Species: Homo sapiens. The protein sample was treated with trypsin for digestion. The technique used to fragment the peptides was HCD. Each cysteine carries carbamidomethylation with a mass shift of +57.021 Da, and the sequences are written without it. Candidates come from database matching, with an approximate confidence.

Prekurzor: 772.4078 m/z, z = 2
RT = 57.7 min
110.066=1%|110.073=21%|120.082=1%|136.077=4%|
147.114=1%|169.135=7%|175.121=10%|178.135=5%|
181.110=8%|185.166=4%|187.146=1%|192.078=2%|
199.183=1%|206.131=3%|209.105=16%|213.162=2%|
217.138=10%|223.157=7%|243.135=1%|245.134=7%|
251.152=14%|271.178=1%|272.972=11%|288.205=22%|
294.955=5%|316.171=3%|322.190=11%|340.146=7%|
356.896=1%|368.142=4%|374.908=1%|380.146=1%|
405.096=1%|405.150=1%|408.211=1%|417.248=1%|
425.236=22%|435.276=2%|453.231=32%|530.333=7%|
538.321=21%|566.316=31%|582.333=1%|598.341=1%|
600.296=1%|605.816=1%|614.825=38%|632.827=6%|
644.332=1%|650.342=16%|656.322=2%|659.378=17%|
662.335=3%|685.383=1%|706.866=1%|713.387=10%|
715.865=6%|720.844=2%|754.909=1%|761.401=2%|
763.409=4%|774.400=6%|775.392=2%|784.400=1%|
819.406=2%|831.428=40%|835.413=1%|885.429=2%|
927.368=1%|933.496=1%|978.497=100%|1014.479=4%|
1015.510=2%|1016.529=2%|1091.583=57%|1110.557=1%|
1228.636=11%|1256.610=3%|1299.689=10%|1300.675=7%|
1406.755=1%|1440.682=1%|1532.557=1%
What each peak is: {"y1 +R": 175.121, "y2 +I": 288.205, "y3 +E": 417.248, "y4 +L": 530.333, "y5 +E": 659.378, "y6 +D": 774.400, "y7 +G": 831.428, "y8 +F": 978.497, "y9 +L": 1091.583, "y10 +H": 1228.636, "y10++": 614.825, "y11 +A": 1299.689, "y11++": 650.342, "y12++ +M": 715.865, "b2 +LM": 245.134, "b3 +A": 316.171, "b4 +H": 453.231, "b5 +L": 566.316, "b6 +F": 713.387, "b8 +GD": 885.429, "b9 +E": 1014.479, "b11 +LE": 1256.610, "y2-NH3": 271.178, "y10-H2O++": 605.816, "a2": 217.138, "a4": 425.236, "a5": 538.321, "internal AH-CO": 181.110, "internal AH": 209.105, "internal HL-CO": 223.157, "internal EL": 243.135, "internal HL": 251.152, "internal AHL": 322.190, "internal MAH": 340.146, "immonium H": 110.073, "immonium F": 120.082}
Assignment: LMAHLFGDELEIR
Confidence: confident
Mods: none
Elemental formula: C69H110N18O20S
Monoisotopic mass: 1542.7864 Da
Mass error: +9.4 ppm
Explained intensity: 84%
Protein match: Phenylalanine--tRNA ligase, mitochondrial (FARS2, O95363)
Position in protein: 250-262
Taxon: Homo sapiens
Neutral mass: 1542.801 Da
Order not shown by the fragments: none